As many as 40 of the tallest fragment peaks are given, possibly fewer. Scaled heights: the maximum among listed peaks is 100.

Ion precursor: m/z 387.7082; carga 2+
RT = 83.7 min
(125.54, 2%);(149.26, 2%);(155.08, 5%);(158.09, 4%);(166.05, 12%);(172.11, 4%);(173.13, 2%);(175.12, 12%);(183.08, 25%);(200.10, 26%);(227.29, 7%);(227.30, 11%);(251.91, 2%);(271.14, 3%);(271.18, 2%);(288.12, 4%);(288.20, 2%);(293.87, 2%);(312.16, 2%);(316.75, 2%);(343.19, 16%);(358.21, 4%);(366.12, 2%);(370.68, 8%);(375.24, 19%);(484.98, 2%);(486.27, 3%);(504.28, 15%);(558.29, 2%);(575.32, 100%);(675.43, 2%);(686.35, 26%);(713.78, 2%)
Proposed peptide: AQAESLR (secure)
PTMs: none; Formula: C31H55N11O12; Bonds covered: 5 of 6; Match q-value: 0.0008; Neutral mass: 773.402 Da; Residues the ladder does not order: A1-Q2
Peak assignments:
y1-NH3	158.09
a2	172.11
y1	175.12
b2-NH3	183.08
b2	200.10
b3	271.14
y2-NH3	271.18
int. AES	288.12
y2	288.20
y6-H2O++	343.19
y3-NH3	358.21
y3	375.24
y4-H2O	486.27
y4	504.28
y5-NH3	558.29
y5	575.32
y6-NH3	686.35

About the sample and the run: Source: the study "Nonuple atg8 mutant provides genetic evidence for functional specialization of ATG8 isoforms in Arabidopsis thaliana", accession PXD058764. Species sampled: Arabidopsis thaliana. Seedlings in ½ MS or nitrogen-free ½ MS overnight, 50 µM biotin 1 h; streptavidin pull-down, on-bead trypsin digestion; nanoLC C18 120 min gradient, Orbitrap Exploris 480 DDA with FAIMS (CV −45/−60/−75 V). Proteins were subjected to digestion with trypsin. Acquisition: HCD on Orbitrap Exploris 480.